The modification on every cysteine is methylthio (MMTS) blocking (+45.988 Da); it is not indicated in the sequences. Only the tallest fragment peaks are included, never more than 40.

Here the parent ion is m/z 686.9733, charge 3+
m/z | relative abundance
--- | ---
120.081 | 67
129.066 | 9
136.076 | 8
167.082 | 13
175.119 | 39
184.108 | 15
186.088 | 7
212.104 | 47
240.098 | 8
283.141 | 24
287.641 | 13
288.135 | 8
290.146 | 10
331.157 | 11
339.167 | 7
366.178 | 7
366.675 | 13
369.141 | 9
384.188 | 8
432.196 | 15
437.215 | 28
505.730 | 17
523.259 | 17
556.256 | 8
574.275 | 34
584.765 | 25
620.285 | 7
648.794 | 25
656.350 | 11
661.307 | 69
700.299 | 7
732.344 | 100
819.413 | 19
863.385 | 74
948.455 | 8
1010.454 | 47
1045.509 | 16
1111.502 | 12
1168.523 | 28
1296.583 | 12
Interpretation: EQEYFETSPEYGH[Oxidation]LASR
Conf.: 0.35
Other contenders: anything else (prob. 0.65)
Neutral mass: 2057.898 Da
Peaks accounted for:
  120.081 F immonium
  175.119 y1
  819.413 y7
  523.259 y9(2+)
  1045.509 y9
  656.350 y6
  369.141 b3-H2O
  948.455 y8
  136.076 Y immonium
  240.098 b2-H2O

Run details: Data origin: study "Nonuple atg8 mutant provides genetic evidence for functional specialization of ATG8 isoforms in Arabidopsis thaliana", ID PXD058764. The sample originates from Arabidopsis thaliana. Experimental condition: strain: Col-0; material: seedlings, 7-day-old; extract: streptavidin pull-down of biotinylated proteins, on-bead trypsin digest. Proteins were cut into peptides with trypsin. MS2 spectra: HCD, acquired on Orbitrap Exploris 480.